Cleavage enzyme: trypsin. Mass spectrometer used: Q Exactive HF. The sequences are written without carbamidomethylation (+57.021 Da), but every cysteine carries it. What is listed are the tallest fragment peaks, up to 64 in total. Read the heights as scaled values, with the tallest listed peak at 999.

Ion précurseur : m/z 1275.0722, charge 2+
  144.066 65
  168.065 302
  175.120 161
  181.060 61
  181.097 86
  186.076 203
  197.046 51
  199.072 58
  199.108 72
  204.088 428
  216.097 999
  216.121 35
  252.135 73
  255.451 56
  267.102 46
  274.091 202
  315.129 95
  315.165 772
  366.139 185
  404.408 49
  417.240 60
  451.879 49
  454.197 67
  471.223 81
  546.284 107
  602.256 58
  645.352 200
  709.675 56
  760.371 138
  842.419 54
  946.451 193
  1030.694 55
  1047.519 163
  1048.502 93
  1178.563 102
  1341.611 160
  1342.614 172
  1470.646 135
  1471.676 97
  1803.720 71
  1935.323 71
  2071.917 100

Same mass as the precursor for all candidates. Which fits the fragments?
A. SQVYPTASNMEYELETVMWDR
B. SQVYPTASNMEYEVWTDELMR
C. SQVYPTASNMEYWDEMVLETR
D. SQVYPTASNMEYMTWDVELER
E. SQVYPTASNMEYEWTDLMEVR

Final answer: D, SQVYPTASNMEYMTWDVELER. Compare the matched b and y ions: 7 for A, 7 for B, 7 for C, 13 for D and 7 for E.

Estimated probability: 99%
What each peak is: 175.120 (y1) | 417.240 (y3) | 546.284 (y4) | 645.352 (y5) | 760.371 (y6) | 946.451 (y7) | 1047.519 (y8) | 1178.563 (y9) | 1341.611 (y10) | 1470.646 (y11) | 2071.917 (y17) | 216.097 (b2) | 315.165 (b3) | 199.072 (b2-NH3) | 181.097 (PT-H2O internal) | 199.108 (PT internal) | 602.256 (PTASNM internal) | 1342.614 (y10 isotope)